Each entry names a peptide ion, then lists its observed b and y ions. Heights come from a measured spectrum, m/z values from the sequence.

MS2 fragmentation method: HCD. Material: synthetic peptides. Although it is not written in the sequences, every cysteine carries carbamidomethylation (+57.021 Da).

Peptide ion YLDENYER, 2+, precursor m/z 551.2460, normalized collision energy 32
825.337 100% (y6); 938.421 26% (y7); 710.310 21% (y5); 581.268 12% (y4)
175.119 7% (y1); 277.155 7% (b2); 467.225 5% (y3); 304.162 3% (y2)
392.182 3% (b3)

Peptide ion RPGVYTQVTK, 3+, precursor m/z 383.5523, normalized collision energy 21
410.251 100% (b4); 576.335 64% (y5); 311.183 49% (b3); 573.314 37% (b5)
739.398 31% (y6); 475.287 28% (y4); 347.229 25% (y3); 254.161 19% (b2)
370.203 18% (y6++); 248.160 17% (y2); 337.685 11% (b6++); 147.113 10% (y1)
288.671 10% (y5++); 287.161 6% (b5++); 802.421 6% (b7); 674.362 5% (b6)
401.714 3% (b7++); 238.147 2% (y4++); 501.772 2% (b9++)

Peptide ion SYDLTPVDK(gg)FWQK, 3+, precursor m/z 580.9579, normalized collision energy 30
581.306 100% (y8++); 1161.605 43% (y8); 631.830 28% (y9++); 965.484 26% (y6)
251.103 18% (b2); 366.130 16% (b3); 147.113 12% (y1); 608.319 9% (y4)
275.171 7% (y2); 461.251 7% (y3); 850.457 7% (y5); 1064.552 6% (y7)
745.886 5% (y11++); 532.780 4% (y7++); 1262.653 3% (y9); 425.732 2% (y5++)
580.261 2% (b5); 479.214 1% (b4)

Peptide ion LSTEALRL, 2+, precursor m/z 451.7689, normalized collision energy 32
789.446 100% (y7); 702.414 92% (y6); 472.324 73% (y4); 601.367 56% (y5)
201.123 21% (b2); 401.287 16% (y3); 288.203 11% (y2); 771.436 10% (b7)
386.222 3% (b7++); 132.102 2% (y1); 351.711 2% (y6++); 502.251 1% (b5)

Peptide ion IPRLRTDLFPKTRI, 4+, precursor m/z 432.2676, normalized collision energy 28
426.756 100% (b7++); 483.298 79% (b8++); 556.832 79% (b9++); 307.703 43% (y5++)
389.251 43% (y3); 614.398 29% (y5); 517.346 21% (y4); 538.326 21% (y13+++)
437.779 14% (y7++)

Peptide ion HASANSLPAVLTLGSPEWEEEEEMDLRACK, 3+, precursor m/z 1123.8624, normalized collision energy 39
647.366 100% (y5); 681.331 79% (b7); 209.103 71% (b2); 849.421 51% (b9)
948.490 43% (b10); 568.247 37% (b6); 389.696 33% (b8++); 1022.476 22% (y8)
425.214 21% (b9++); 474.749 20% (b10++); 1409.604 19% (y11); 1280.561 18% (y10)
481.215 17% (b5); 893.433 17% (y7); 534.282 16% (y4); 762.393 15% (y6)
307.143 14% (y2); 378.181 14% (y3); 1151.518 13% (y9); 1538.646 11% (y12)
1950.821 11% (y15); 1061.574 10% (b11); 147.113 8% (y1); 341.169 8% (b7++)
367.172 8% (b4); 1724.725 8% (y13)

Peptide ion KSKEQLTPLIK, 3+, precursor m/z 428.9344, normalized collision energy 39
147.113 100% (y1); 470.334 91% (y4); 260.197 87% (y2); 216.134 31% (b2)
373.281 26% (y3); 235.670 17% (y4++); 571.381 15% (y5); 344.229 7% (b3)
456.761 7% (b8++); 601.330 7% (b5); 815.462 7% (b7); 408.235 6% (b7++)
473.272 6% (b4); 714.414 6% (b6); 187.144 4% (y3++); 237.140 4% (b4++)
535.334 4% (y9++); 684.465 4% (y6); 941.567 4% (y8); 513.303 2% (b9++)

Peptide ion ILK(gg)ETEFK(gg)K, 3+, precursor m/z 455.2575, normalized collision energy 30
569.299 100% (y7++); 625.841 90% (y8++); 389.251 49% (y2); 536.319 49% (y3)
895.452 49% (y6); 227.175 47% (b2); 147.113 43% (y1); 766.409 36% (y5)
268.663 17% (y3++)

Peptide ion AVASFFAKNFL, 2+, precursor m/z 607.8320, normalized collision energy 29
171.113 100% (b2); 1044.551 50% (y9); 739.414 44% (y6); 242.150 34% (b3)
592.345 32% (y5); 936.494 30% (b9); 973.514 29% (y8); 521.308 24% (y4)
886.482 24% (y7); 279.170 16% (y2); 132.102 15% (y1); 329.182 14% (b4)
1083.562 13% (b10); 822.451 7% (b8); 443.745 6% (y7++); 476.250 4% (b5)
623.319 4% (b6); 694.356 4% (b7); 393.213 3% (y3); 468.751 3% (b9++)
542.285 3% (b10++); 370.211 2% (y6++); 487.261 1% (y8++); 1143.620 1% (y10)